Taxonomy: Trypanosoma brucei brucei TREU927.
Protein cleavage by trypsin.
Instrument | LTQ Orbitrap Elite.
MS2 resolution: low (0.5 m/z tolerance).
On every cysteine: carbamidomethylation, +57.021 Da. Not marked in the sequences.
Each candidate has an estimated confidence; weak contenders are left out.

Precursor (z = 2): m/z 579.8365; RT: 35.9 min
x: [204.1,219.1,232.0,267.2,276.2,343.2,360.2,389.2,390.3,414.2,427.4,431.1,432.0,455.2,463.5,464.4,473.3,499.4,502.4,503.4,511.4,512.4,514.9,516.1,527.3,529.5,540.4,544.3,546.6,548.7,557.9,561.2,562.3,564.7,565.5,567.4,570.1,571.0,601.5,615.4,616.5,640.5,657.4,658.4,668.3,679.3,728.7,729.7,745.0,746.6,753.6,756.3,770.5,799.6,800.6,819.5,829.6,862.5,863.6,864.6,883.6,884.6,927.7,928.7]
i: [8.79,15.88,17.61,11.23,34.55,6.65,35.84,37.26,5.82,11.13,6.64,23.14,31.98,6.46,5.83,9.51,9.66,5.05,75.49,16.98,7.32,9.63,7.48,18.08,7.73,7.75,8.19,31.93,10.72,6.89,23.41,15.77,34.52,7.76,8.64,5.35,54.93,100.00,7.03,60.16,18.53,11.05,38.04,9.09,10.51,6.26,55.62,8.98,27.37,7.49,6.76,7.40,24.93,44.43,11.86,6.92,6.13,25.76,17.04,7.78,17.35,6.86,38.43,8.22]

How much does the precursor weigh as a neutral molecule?
With 1.00728 as the proton mass, (m/z − 1.00728) × 2 = 1157.658 Da.

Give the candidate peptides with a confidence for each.
CAQALILITR
Confidence: 0.99

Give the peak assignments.
| m/z | ion |
|---|---|
| 276.2 | y2 |
| 389.2 | y3 |
| 502.4 | y4 |
| 615.4 | y5 |
| 728.7 | y6 |
| 799.6 | y7 |
| 927.7 | y8 |
| 464.4 | y8²⁺ |
| 232.0 | b2 |
| 360.2 | b3 |
| 431.1 | b4 |
| 544.3 | b5 |
| 657.4 | b6 |
| 770.5 | b7 |
| 883.6 | b8 |
| 343.2 | b3-NH3 |
| 414.2 | b4-NH3 |
| 527.3 | b5-NH3 |
| 753.6 | b7-NH3 |
| 204.1 | a2 |
| 571.0 | prec-H2O²⁺ |
| 390.3 | y3 13C |
| 503.4 | y4 13C |
| 616.5 | y5 13C |
| 658.4 | b6 13C |
| 729.7 | y6 13C |
| 800.6 | y7 13C |
| 884.6 | b8 13C |
| 928.7 | y8 13C |

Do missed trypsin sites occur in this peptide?
No.

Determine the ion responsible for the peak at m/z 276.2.
What appears at m/z 276.2 is y2, namely the last 2 residues (TR), charge 1+.